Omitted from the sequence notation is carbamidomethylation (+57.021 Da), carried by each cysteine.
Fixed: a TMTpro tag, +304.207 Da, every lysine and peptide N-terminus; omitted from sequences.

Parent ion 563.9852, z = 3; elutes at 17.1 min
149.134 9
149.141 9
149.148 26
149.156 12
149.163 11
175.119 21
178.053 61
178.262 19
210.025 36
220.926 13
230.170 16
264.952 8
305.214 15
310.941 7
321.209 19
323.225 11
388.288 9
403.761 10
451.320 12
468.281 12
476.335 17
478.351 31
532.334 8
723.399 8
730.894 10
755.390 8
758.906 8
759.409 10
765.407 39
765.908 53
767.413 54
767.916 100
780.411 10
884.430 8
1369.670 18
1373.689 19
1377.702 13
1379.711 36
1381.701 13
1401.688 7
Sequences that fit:
* YGTEEQKAR (prob. 90%)
PTMs: only the fixed ones
Molecular formula: C61[13C]14H122N16[15N]4O23
Calculated monoisotopic mass: 1688.9343 Da
Precursor error: -0.3 ppm
Explained intensity: 9%
Neutral mass: 1688.934 Da
Order taken from the database: G2-E4, Q6-A8
Fragment annotation: y1 +R at 175.119, y4²⁺ +QKA at 403.761, b1 +Y at 468.281, b4 +GTE at 755.390, b5 +E at 884.430, tag ion at 305.214

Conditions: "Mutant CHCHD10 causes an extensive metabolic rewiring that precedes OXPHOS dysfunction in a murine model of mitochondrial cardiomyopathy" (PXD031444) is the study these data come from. Organism(s): Mus musculus. The protease here was trypsin. MS instrument: Orbitrap Fusion Lumos | fragmentation: HCD.